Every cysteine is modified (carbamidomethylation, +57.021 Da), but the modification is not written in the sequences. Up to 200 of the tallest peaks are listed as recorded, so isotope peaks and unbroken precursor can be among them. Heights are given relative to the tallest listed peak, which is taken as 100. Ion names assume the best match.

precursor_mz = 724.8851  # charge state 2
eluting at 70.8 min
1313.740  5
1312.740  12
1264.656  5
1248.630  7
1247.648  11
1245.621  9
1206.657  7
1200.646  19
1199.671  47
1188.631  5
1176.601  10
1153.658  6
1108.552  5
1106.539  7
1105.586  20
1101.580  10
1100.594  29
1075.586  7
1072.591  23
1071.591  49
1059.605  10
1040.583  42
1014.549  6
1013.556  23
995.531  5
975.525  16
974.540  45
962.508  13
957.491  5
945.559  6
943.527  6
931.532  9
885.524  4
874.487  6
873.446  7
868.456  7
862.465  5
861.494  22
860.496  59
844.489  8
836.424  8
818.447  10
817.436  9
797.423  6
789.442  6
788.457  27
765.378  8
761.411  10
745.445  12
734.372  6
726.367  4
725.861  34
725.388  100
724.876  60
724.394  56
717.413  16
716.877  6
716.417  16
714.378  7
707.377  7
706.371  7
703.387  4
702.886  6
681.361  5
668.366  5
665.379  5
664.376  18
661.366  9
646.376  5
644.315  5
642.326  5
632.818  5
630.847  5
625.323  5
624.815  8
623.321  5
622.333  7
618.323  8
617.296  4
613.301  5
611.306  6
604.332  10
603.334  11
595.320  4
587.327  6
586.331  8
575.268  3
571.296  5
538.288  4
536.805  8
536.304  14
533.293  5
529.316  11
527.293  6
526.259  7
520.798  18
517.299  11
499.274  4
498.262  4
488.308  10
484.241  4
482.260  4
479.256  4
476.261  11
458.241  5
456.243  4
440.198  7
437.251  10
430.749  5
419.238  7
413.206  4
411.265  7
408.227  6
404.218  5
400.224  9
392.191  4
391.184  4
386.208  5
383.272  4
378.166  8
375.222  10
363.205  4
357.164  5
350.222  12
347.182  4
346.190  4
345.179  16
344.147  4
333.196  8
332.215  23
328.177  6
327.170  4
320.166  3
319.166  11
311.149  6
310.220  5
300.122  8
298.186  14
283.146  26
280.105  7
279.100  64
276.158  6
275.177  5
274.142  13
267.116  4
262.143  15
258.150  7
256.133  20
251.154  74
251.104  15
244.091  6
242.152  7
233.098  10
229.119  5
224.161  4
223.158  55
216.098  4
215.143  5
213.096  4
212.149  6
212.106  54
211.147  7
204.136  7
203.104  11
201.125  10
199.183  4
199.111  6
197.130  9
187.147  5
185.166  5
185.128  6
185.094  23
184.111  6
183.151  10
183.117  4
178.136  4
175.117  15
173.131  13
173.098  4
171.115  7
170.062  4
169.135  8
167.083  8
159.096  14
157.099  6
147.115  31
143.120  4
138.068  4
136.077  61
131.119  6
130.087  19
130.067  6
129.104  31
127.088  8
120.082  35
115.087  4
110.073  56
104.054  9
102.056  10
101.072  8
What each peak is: y1 +K 147.115, y2 +Q 275.177, y3 +E 404.218, y4 +L 517.299, y5 +F 664.376, y7 +PV 860.496, y7++ 430.749, y8 +N 974.540, y9 +P 1071.591, y9++ 536.304, b2 +YD 279.100, b3 +V 378.166, y1-H2O 129.104, y1-NH3 130.087, y2-NH3 258.150, y3-H2O 386.208, y6-H2O 745.445, y8-NH3++ 479.256, y9-H2O++ 527.293, y10-NH3 1153.658, a2 251.104, int VPNP 408.227, int NPVF 458.241, int PVFLE 586.331, imm. Q 101.072, imm. E 102.056, imm. F 120.082, imm. Y 136.077, b2 13C 280.105, y9++ 13C 536.805, y5 13C 665.379, y7 13C 861.494, y9 13C 1072.591
Suggested sequence: YDVPNPVFLEQK - 99%
PTMs: none
Chemical formula: C68H101N15O20
Theoretical neutral mass: 1447.7347 Da
Error: +14.4 ppm
Bond coverage: 9 of 11
Source protein: Lanosterol 14-alpha demethylase (CYP51A1, Q16850)
Residues: 151-162
Taxon: Homo sapiens
Precursor neutral mass: 1447.756 Da
Cleavage: one end was not made by the enzyme

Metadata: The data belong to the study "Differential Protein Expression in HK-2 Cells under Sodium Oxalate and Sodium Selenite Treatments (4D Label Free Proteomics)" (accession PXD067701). The sample derives from Homo sapiens. The protein sample was treated with trypsin for digestion. Spectra from Q Exactive, fragmentation method HCD.